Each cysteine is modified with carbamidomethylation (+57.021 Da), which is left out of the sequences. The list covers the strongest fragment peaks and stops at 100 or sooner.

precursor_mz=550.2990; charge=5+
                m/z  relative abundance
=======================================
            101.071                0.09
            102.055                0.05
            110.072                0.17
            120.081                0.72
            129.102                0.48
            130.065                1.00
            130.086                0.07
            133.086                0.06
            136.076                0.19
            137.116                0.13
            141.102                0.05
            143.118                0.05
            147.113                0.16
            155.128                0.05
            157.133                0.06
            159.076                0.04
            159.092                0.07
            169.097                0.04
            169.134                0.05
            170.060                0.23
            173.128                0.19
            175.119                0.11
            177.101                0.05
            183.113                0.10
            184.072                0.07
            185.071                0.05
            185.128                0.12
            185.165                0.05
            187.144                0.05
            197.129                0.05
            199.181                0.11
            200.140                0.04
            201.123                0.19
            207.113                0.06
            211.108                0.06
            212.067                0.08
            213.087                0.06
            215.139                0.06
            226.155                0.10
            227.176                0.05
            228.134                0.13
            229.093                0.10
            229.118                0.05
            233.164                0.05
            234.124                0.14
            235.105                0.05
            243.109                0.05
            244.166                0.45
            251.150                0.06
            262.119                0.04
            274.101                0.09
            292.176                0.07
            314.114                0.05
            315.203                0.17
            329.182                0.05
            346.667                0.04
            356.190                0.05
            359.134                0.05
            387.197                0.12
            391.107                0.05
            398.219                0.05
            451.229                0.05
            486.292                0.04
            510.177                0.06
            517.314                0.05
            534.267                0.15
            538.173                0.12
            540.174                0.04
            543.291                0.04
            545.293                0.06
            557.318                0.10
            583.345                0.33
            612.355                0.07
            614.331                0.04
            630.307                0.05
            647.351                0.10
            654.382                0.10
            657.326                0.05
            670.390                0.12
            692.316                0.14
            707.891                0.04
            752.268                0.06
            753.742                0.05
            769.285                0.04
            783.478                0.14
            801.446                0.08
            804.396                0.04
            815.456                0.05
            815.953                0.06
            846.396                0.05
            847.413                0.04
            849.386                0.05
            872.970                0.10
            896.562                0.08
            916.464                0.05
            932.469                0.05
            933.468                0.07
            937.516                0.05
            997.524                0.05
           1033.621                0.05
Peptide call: INNFSADIKDSKAYFHLLNQIAPK
Reliability: confident
Formula: C126H195N33O36
Explained intensity: 36%
Protein match: Plastin-3 (PLS3, P13797)
Protein's organism: Homo sapiens
Residues whose order the peaks leave open: I1-N2, N3-F4, S5-K9, S11-K12, A13-F15, N19-I21
Fragment assignments: 120.08 -> immonium F; 129.10 -> y1-H2O+; 244.17 -> y2+; 136.08 -> immonium Y; 110.07 -> immonium H; 315.20 -> y3+; 147.11 -> y1+; 783.48 -> y7+; 228.13 -> b2+; 670.39 -> y6+; 872.97 -> y15++; 226.16 -> y2-H2O+; 274.10 -> internal SAD; 101.07 -> immonium Q; 896.56 -> y8+; 130.09 -> y1-NH3+; 815.95 -> y14++ iso1; 211.11 -> b2-NH3+; 815.46 -> y14++; 517.31 -> y9++; 398.22 -> internal FHL; 1033.62 -> y9+; 753.74 -> y20+++; 707.89 -> y12++; 200.14 -> a2+

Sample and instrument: Derived from Homo sapiens. Experimental condition: material: breast tumour tissue (FFPE) spiked with super-SILAC mix. For digestion, trypsin was used. The experiment used HCD for fragmentation.